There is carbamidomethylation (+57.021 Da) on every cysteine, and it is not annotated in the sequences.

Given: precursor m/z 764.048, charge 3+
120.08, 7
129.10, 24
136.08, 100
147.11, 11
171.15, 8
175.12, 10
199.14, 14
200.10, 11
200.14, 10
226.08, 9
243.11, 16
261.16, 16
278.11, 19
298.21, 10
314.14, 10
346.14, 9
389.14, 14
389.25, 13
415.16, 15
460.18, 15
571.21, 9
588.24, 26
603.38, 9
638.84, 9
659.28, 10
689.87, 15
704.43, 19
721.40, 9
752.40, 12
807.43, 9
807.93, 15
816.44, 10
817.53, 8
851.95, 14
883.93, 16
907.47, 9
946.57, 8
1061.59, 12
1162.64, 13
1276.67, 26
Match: (-17.03)-QAYNQAQNINTDEITTLKNK
Probability: 0.99
Also possible: none
Modifications: cyclisation to pyroglutamate on the N-terminus; Bonds covered: 13 of 19; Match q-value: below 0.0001; Observed mass: 2289.122 Da
Fragment annotation: 129.10: y1-H2O | 136.08: Imm-Y | 147.11: y1 | 200.10: internal-QA | 243.11: internal-NQ | 261.16: y2 | 278.11: internal-YN | 314.14: internal-NQA | 346.14: b3 | 389.25: y3 | 460.18: b4 | 571.21: b5-NH3 | 588.24: b5 | 603.38: y5 | 638.84: y11²⁺ | 659.28: b6 | 704.43: y6 | 752.40: y13²⁺ | 807.43: y14-H2O²⁺ | 807.93: y14-NH3²⁺ | 816.44: y14²⁺ | 851.95: y15²⁺ | 907.47: y16-NH3²⁺ | 1061.59: y9 | 1162.64: y10 | 1276.67: y11

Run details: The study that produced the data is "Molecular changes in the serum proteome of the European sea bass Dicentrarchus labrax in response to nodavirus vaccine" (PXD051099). Source organism: Dicentrarchus labrax. The sample: material: blood serum. The proteins underwent trypsin digestion. The measurements were made on Orbitrap Exploris 480.